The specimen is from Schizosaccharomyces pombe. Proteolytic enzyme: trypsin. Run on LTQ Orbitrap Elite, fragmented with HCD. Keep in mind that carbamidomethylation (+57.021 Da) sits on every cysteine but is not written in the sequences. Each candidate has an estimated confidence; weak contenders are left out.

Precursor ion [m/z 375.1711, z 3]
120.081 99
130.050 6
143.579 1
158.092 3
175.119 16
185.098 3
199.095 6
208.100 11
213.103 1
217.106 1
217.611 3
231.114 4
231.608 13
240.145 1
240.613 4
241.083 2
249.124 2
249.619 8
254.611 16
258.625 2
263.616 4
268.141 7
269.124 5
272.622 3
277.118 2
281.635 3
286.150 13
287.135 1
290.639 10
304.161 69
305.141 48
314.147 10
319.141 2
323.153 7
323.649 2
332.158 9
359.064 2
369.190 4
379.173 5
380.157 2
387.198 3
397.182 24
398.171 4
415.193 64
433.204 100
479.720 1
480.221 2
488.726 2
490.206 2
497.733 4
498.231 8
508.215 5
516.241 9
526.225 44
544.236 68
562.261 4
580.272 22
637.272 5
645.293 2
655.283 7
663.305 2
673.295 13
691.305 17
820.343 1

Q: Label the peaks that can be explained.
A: 120.08 -> imm(F) | 143.58 -> b2++ | 158.09 -> y1-NH3+ | 175.12 -> y1+ | 199.10 -> b3-H2O++ | 208.10 -> b3++ | 217.11 -> y3++ | 249.12 -> EF-CO internal | 263.62 -> b4-H2O++ | 268.14 -> b2-H2O+ | 269.12 -> b2-NH3+ | 272.62 -> b4++ | 277.12 -> EF internal | 281.64 -> y4-H2O++ | 286.15 -> b2+ | 287.14 -> y2-NH3+ | 290.64 -> y4++ | 304.16 -> y2+ | 332.16 -> y7+++ | 387.20 -> a3+ | 397.18 -> b3-H2O+ | 398.17 -> b3-NH3+ | 415.19 -> b3+ | 433.20 -> y3+ | 488.73 -> y7-H2O++ | 497.73 -> y7++ | 516.24 -> a4+ | 526.23 -> b4-H2O+ | 544.24 -> b4+ | 562.26 -> y4-H2O+ | 580.27 -> y4+ | 663.31 -> a5+ | 673.30 -> b5-H2O+ | 691.31 -> b5+ | 820.34 -> b6+

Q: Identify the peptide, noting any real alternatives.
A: EREEFEER (0.99)